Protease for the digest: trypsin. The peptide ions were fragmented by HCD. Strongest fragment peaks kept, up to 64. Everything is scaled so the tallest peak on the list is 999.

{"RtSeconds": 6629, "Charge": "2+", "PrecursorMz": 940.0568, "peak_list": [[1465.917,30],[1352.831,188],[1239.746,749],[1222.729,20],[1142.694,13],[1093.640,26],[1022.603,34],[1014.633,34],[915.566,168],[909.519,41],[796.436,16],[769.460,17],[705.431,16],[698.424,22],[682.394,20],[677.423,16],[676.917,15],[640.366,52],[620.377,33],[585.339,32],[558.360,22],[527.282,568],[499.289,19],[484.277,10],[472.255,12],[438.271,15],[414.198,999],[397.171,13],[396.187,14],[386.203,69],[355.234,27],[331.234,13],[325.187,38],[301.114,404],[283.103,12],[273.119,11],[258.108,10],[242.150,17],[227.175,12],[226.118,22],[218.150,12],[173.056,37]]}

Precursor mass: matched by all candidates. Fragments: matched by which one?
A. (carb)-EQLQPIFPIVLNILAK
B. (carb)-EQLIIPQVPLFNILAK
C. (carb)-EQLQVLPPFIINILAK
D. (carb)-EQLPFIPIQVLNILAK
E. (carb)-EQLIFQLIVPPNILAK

B, i.e. (carb)-EQLIIPQVPLFNILAK.

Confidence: 99%
Fragment matches:
b1 173.056
y2 218.150
PQ internal 226.118
LI internal 227.175
QL internal 242.150
a2 273.119
b2-H2O 283.103
b2 301.114
PQV internal 325.187
y3 331.234
QLI internal 355.234
a3 386.203
b3-H2O 396.187
b3-NH3 397.171
b3 414.198
IPQV internal 438.271
PLFN internal 472.255
a4 499.289
b4 527.282
y5 558.360
PLFNI internal 585.339
y11^2 620.377
b5 640.366
y12^2 676.917
y12^2+i 677.423
PQVPLF internal 682.394
PLFNIL internal 698.424
y6 705.431
y8 915.566
y9 1014.633
y10 1142.694
y11-NH3 1222.729
y11 1239.746
y12 1352.831
y13 1465.917